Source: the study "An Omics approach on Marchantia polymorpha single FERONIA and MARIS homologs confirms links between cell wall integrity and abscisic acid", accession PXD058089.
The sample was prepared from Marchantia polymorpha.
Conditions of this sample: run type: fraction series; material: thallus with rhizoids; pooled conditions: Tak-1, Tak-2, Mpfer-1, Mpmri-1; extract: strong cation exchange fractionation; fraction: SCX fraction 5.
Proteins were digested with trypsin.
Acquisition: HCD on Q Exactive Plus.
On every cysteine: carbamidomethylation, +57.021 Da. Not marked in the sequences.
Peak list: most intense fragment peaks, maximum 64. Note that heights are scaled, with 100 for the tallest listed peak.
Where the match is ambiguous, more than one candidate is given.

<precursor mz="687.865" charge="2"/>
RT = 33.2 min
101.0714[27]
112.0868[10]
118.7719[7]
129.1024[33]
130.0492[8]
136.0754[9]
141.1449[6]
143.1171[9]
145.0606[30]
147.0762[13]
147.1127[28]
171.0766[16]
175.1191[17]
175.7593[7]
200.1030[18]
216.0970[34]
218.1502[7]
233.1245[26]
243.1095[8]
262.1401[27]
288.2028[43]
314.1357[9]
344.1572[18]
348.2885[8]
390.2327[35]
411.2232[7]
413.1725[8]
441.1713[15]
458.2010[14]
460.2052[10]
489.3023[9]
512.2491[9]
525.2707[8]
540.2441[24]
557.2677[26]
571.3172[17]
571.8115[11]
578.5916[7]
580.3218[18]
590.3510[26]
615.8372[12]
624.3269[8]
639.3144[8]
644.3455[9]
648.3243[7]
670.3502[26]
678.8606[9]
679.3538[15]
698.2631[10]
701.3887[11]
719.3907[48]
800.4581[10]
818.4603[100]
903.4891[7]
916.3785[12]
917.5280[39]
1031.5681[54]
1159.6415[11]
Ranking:
1. SGAQNVVETVKDK (prob. 99%)
Modifications: none; Molecular formula: C57H99N17O22; Monoisotopic mass: 1373.7151 Da; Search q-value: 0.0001; Order not fixed by the main ion series: none
Peak labels:
mz,ion
101.0714,imm Q
129.1024,y1-H2O
145.0606,b2
147.1127,y1
200.1030,AQ internal
216.0970,b3
243.1095,QN internal
262.1401,y2
344.1572,b4
390.2327,y3
441.1713,b5-NH3
458.2010,b5
489.3023,y4
540.2441,b6-NH3
557.2677,b6
571.3172,y10-H2O++
571.8115,y10-NH3++
580.3218,y10++
590.3510,y5
615.8372,y11++
639.3144,b7-NH3
644.3455,y12++
678.8606,precursor-H2O++
679.3538,precursor-NH3++
701.3887,y6-H2O
719.3907,y6
800.4581,y7-H2O
818.4603,y7
917.5280,y8
1031.5681,y9
1159.6415,y10